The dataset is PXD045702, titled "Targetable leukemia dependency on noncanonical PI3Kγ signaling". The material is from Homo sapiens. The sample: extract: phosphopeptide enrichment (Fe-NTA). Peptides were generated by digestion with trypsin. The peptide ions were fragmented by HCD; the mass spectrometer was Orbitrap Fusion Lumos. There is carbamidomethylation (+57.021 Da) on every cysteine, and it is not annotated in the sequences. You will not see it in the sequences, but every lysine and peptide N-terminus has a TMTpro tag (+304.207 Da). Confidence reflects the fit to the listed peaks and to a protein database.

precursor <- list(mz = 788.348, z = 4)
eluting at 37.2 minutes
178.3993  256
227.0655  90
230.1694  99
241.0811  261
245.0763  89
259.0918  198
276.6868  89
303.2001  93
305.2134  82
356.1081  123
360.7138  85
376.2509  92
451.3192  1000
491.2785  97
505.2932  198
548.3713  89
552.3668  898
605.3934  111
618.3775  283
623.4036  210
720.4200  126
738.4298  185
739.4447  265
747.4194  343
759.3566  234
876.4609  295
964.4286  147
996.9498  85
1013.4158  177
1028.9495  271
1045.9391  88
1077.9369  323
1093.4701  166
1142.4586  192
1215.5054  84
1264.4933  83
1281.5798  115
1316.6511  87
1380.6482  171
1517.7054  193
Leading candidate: AELEEM[+15.9949]EEVHPS[+79.9663]DEEEEDATK - 0.99
Modified residues: oxidation on M6 and phosphorylation on S12; Elemental formula: C115[13C]14H203N26[15N]4O56PS; Explained intensity: 86%; Backbone bonds with an ion: 15 of 20; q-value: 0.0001; Protein's organism: Homo sapiens; Measured neutral mass: 3149.363 Da; Order not fixed by the main ion series: M6-E8, P11-E14
Peak annotations:
451.3192,y1
552.3668,y2
276.6868,y2²⁺
623.4036,y3
738.4298,y4
376.2509,b1
505.2932,b2
618.3775,b3
747.4194,b4
876.4609,b5
1281.5798,b8
1380.6482,b9
1517.7054,b10
759.3566,b10²⁺
1013.4158,b14²⁺
1077.9369,b15²⁺
1142.4586,b16²⁺
1264.4933,b18²⁺
605.3934,y3-H2O
303.2001,y3-H2O²⁺
720.4200,y4-H2O
360.7138,y4-H2O²⁺
1316.6511,b9-CH4SO
964.4286,b14-H3PO4²⁺
1028.9495,b15-H3PO4²⁺
1093.4701,b16-H3PO4²⁺
1215.5054,b18-H3PO4²⁺
227.0655,DE-H2O internal
241.0811,EE-H2O internal
245.0763,DE internal
259.0918,EE internal
305.2134,tag ion